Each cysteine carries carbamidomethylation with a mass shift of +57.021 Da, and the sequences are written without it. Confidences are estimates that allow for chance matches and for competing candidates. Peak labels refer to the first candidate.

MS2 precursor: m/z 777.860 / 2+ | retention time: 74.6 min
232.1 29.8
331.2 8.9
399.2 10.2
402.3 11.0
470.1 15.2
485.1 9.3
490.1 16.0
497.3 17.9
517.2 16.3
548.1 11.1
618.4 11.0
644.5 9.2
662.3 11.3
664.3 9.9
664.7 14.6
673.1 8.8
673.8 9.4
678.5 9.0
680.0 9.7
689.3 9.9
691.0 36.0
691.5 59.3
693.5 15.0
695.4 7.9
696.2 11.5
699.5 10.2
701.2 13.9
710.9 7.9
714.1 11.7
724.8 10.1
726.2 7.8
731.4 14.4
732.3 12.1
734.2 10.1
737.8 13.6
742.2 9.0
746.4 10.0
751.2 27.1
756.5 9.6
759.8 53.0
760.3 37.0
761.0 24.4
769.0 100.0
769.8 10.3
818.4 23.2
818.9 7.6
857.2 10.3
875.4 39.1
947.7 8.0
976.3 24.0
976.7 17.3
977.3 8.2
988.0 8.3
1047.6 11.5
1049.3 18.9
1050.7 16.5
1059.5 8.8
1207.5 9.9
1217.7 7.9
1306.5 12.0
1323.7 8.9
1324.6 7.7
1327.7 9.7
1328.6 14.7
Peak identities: y2 at 232.1, y3 at 331.2, y4 at 402.3, b4-H2O at 490.1, y5 at 517.2, y6 at 618.4, b6-H2O at 662.3, y7 at 731.4, prec-H2O++ at 769.0, y8 at 818.4, y9 at 875.4, y11 at 1047.6, y12 at 1207.5, b13 at 1323.7, b13 M+1 at 1324.6
Candidate: EFACATGSLTDAVGR (very strong)
Mods: only the fixed ones; Calculated monoisotopic mass: 1553.7144 Da; Matched intensity: 31%; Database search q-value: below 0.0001; Protein's organism: Prymnesium parvum; Order not fixed by the main ion series: E1-A3, A5-T6, G14-R15

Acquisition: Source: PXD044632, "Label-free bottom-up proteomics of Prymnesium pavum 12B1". Organism(s): Prymnesium parvum. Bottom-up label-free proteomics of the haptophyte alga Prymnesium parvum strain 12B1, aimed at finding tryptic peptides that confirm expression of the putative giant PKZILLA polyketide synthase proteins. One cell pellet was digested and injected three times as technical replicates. Sample conditions: strain: 12B1; material: lyophilized cell pellet; extract: tryptic peptides (urea/SDS lysate). Proteins were proteolysed with trypsin. Instrument: Orbitrap Fusion, CID. Expect fragment mass errors of up to 0.5 m/z.